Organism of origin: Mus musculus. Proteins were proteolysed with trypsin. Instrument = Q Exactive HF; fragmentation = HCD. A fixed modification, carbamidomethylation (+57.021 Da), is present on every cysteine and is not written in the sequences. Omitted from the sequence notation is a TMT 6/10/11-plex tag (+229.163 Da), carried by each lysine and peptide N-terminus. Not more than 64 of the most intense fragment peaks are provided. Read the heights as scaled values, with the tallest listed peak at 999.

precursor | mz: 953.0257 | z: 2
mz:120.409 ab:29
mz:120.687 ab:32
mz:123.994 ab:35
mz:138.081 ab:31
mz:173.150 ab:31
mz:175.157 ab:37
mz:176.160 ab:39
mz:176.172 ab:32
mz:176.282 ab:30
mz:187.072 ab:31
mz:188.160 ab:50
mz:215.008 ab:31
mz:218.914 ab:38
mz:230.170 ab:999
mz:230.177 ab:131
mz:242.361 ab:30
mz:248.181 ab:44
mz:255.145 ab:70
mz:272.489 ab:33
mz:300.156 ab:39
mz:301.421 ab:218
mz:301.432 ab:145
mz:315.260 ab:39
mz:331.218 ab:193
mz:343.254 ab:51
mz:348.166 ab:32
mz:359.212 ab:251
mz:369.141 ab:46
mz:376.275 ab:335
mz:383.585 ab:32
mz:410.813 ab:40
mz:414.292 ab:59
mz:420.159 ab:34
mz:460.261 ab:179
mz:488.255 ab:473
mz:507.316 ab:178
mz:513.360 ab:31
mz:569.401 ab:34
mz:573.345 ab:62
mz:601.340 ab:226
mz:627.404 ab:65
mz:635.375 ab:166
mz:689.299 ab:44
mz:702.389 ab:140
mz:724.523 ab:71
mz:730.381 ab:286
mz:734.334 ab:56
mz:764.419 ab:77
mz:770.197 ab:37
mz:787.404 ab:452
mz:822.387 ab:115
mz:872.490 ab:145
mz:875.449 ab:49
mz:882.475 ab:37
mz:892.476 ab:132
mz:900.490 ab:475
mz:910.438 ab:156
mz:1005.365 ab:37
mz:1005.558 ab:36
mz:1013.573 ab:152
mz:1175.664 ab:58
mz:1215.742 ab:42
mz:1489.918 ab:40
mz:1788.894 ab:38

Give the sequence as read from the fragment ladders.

Converting the precursor at m/z 953.0257 (2+) to neutral mass gives 1904.037 Da.

Here is the y series, read from the C-terminus and starting from water plus a proton (19.018):
y1 376.275: +357.257 = K(+229.16)
y2 507.316: +131.041 = M
y3 635.375: +128.059 = Q
y4 764.419: +129.044 = E
y5 892.476: +128.057 = Q
y6 1005.558: +113.082 = L/I
y8 1175.664: +170.106 = tentatively A + V, or G + L/I, order unknown
Between the last y ion and the whole peptide (MH+): 729.38 = a stretch that the mass alone does not identify

b series, reading in from the N-terminus, initial value a proton (1.007):
b1 359.212: +358.205 = E with the terminal +229.16
b2 488.255: +129.043 = E
b3 601.340: +113.085 = L/I
b4 730.381: +129.041 = E
b5 787.404: +57.023 = G
b6 900.490: +113.086 = L/I
b7 1013.573: +113.083 = L/I

Calculated mass 1904.033 Da; matched peptide EELEGLIQEQMK. Note that the steps do not separate L from I.

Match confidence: high, 99%
Peak annotations:
mz,ion
230.170,cleaved tag
900.490,b6+
488.255,b2+
787.404,b5+
376.275,y1+
730.381,b4+
359.212,b1+
601.340,b3+
331.218,a1+
460.261,a2+
507.316,y2+
635.375,y3+
1013.573,b7+
872.490,a6+
702.389,a4+
892.476,y5+
764.419,y4+
573.345,a3+
1175.664,y8+
875.449,y5-NH3+
300.156,internal LEG
882.475,b6-H2O+
1005.558,y6+
187.072,internal EG